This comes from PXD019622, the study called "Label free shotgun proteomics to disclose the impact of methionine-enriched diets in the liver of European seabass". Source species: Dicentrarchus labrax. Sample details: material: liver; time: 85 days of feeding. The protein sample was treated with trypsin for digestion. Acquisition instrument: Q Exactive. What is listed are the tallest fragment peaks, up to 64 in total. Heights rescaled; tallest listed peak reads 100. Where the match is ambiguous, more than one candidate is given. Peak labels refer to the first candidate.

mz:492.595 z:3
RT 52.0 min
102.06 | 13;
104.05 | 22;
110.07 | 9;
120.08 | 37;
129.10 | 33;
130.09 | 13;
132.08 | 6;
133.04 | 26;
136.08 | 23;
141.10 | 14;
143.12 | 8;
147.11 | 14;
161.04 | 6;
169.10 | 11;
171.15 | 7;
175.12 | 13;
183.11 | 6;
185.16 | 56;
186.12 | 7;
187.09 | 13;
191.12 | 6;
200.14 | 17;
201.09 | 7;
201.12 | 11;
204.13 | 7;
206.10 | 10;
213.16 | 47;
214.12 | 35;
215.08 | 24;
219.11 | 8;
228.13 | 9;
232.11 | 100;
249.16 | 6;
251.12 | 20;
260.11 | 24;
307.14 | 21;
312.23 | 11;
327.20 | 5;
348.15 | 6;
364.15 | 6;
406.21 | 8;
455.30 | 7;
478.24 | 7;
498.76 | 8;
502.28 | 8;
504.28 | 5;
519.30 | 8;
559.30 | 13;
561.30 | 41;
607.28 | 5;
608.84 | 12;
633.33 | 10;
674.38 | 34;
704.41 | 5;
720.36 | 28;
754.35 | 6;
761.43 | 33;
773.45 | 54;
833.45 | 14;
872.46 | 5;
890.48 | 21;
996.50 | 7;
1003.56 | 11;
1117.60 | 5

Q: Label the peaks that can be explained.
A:
  147.11 y1 +K
  307.14 y2 +C(cam)
  406.21 y3 +V
  519.30 y4 +L
  704.41 y6 +GK
  761.43 y7 +G
  890.48 y8 +E
  1003.56 y9 +L
  502.28 y9++
  1117.60 y10 +N
  559.30 y10++
  608.84 y11++ +V
  260.11 b2 +C(cam)V
  129.10 y1-H2O
  130.09 y1-NH3
  872.46 y8-H2O
  754.35 b7-H2O
  133.04 a1
  232.11 a2
  327.20 internal VNL
  102.06 Imm-E

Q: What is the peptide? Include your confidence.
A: C(cam)VVNLEGGKLVC(cam)K (confidence 99%)
Probable co-eluting peptide: LVVLGSGGVGK [z=2] - y2 204.13, b2 213.16, b3 312.23, y6 504.28, y7 561.30, y8 674.38, y9 773.45